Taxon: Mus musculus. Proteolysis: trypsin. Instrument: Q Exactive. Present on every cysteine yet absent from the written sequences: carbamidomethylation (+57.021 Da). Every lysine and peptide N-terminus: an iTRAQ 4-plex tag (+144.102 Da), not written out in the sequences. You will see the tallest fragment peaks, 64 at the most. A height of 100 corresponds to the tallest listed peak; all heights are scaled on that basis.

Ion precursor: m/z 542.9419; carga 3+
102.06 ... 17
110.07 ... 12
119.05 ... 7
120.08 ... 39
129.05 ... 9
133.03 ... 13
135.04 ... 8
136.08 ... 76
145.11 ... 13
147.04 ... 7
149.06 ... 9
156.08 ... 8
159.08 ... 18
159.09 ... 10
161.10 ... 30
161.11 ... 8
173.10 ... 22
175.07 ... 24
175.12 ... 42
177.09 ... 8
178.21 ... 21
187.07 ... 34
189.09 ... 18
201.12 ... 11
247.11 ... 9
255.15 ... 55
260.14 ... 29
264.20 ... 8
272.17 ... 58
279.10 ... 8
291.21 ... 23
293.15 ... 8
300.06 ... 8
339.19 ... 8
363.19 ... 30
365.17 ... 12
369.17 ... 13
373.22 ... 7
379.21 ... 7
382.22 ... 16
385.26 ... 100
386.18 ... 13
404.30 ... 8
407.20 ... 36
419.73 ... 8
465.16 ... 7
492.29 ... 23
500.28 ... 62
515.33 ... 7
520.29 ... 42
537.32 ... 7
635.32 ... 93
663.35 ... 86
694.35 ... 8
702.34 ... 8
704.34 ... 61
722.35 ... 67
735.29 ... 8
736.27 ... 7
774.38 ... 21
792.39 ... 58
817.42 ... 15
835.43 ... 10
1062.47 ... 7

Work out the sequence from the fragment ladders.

Neutral precursor mass: 1625.804 Da, from m/z 542.9419 at charge 3+.

y ladder from the C-terminus, baseline water + proton = 19.018:
y1 175.12: +156.10 = R
y2 272.17: +97.05 = P
y3 385.26: +113.09 = L/I
y4 500.28: +115.02 = D
y5 663.35: +163.07 = Y
y6 792.39: +129.04 = E
Last y -> MH+ (whole peptide): 834.42 = an open gap

b-ion series, N-terminus onward, starting at 1.007 (a proton):
b1 260.14: +259.13 = D with the terminal +144.10
b2 407.20: +147.06 = F
b3 520.29: +113.09 = L/I
b4 635.32: +115.03 = D
b5 722.35: +87.03 = S
b6 835.43: +113.08 = L/I

Answer: the peptide is DFLDSLEYDIPR, with calculated mass 1625.806 Da. Telling L from I takes more than these masses.

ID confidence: near certain, 99%
Assigned peaks:
Imm-E: 102.06
Imm-F: 120.08
Imm-Y: 136.08
cleaved tag: 145.11
y1: 175.12
int(SL): 201.12
y2-NH3: 255.15
b1: 260.14
y2: 272.17
int(YD): 279.10
a2: 379.21
y3: 385.26
b2: 407.20
a3: 492.29
y4: 500.28
b3: 520.29
b4: 635.32
y5: 663.35
a5: 694.35
b5-H2O: 704.34
b5: 722.35
y6-H2O: 774.38
y6: 792.39
b6-H2O: 817.42
b6: 835.43